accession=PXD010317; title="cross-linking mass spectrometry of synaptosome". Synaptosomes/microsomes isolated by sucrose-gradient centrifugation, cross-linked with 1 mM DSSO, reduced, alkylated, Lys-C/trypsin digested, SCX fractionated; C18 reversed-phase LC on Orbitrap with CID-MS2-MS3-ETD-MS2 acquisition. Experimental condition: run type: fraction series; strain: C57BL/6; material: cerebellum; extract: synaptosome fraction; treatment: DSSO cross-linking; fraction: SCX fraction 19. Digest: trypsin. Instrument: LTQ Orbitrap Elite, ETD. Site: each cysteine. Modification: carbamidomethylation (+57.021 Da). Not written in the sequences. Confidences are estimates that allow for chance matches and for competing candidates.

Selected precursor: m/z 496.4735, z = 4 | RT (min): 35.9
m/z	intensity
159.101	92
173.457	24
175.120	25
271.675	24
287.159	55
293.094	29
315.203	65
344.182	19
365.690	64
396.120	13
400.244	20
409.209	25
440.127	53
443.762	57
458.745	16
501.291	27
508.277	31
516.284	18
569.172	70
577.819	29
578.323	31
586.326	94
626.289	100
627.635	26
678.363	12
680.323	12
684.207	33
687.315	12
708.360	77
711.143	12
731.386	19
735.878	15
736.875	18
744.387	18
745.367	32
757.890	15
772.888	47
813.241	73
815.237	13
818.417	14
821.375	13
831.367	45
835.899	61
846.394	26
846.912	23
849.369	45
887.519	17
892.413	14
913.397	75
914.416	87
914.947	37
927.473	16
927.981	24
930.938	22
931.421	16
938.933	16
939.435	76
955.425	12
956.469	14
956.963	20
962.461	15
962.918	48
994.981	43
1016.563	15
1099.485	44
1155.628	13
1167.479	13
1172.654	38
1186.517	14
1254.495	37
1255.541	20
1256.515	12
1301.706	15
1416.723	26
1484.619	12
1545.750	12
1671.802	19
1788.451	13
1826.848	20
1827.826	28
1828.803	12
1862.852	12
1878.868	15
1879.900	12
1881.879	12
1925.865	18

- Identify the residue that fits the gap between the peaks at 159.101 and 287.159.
  A residue mass of 128.059, that of glutamine (Q), matches the observed gap of 128.058.

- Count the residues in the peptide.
  It has 16 residues.

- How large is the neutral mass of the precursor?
  That works out to 1981.865 Da: (m/z − 1.00728) × 4.

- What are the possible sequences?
  CDM(ox)EDERVVSTERGQR (0.99)

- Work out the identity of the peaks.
  z1 (159.101), y1 (175.120), z2 (287.159), c2 (293.094), z3 (344.182), z6²⁺ (365.690), z7²⁺ (409.209), c3 (440.127), z8²⁺ (458.745), z4+H (501.291), z9²⁺ (508.277), c4 (569.172), z10²⁺ (586.326), c5 (684.207), z12²⁺ (708.360), z6+H (731.386), z13²⁺ (772.888), c6 (813.241), z7+H (818.417), z14²⁺ (846.394), c14²⁺ (849.369), c15²⁺ (913.397), c9 (1167.479), z10+H (1172.654), c10 (1254.495), z11+H (1301.706), z12+H (1416.723), c12 (1484.619)